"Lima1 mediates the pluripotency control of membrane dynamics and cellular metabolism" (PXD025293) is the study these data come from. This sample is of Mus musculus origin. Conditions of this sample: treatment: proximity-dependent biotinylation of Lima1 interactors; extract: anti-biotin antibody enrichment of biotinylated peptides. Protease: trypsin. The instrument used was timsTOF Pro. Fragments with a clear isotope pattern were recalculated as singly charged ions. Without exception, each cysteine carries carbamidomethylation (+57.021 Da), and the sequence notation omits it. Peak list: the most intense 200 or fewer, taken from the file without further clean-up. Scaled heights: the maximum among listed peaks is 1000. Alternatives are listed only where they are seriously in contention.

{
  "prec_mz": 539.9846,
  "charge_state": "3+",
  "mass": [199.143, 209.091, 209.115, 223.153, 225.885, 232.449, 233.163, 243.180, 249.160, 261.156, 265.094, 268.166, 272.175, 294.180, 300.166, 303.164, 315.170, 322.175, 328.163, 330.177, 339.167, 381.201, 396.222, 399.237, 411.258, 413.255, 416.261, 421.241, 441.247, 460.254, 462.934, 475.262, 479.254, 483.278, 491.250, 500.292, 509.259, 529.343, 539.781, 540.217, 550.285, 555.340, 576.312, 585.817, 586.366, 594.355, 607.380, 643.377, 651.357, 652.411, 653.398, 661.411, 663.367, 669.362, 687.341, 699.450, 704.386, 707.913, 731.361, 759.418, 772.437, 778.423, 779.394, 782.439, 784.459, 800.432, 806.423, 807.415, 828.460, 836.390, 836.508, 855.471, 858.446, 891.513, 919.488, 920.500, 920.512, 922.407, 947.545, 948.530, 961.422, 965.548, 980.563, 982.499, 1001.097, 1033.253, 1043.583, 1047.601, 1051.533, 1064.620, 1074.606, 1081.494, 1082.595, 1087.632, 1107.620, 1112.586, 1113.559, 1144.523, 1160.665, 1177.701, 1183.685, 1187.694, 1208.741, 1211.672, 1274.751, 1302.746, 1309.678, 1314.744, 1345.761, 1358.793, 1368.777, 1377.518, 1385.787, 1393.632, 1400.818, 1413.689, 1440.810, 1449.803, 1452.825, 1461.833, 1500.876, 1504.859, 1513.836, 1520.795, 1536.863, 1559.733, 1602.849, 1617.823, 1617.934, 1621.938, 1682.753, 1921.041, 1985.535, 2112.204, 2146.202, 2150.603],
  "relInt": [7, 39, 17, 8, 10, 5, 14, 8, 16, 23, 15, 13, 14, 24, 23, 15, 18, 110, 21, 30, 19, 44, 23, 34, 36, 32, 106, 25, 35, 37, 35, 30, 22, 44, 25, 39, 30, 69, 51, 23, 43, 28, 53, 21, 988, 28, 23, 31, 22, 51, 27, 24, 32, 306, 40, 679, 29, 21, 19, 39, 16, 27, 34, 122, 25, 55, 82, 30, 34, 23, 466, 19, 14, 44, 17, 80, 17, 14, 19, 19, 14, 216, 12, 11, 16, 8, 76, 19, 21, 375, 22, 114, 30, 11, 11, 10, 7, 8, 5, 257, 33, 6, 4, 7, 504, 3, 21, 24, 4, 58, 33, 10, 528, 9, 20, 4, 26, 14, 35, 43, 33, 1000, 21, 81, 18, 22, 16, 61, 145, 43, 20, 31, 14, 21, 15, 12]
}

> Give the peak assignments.
y3+ +QIR = 416.26, y4+ +L = 529.34, y5+ +G = 586.37, y6+ +L = 699.45, y7+ +H = 836.51, y8+ +E = 965.55, y8++ = 483.28, y9+ +V = 1064.62, y10+ +I = 1177.70, y11+ +P = 1274.75, y13+ +FT(-18.01) = 1504.86, b2+ +IF = 261.16, b4+ +T(-18.01)P = 441.25, b6+ +IV = 653.40, b7+ +E = 782.44, b8++ +H = 460.25, y3-NH3+ = 399.24, y8-H2O+ = 947.55, y8-NH3+ = 948.53, y10-NH3+ = 1160.67, a2+ = 233.16, a4+ = 413.26, precursor+ = 1617.93, int. T(-18.01)PI = 294.18, int. FT(-18.01)P = 328.16, int. PIVEH = 576.31

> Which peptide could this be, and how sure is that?
IFT(-18.01)PIVEHLGLQIR
Estimated confidence: fairly confident, 90%
Also possible: nothing close

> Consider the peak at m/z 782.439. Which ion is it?
The peak at m/z 782.439 is the ion b7+, which here means the first 7 residues (IFTPIVE), charge 1+.

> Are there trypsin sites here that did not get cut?
There are none.

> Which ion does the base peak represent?
m/z: 1504.859 | Ion: y13+ | Description: the last 13 residues (FTPIVEHLGLQIR), charge 1+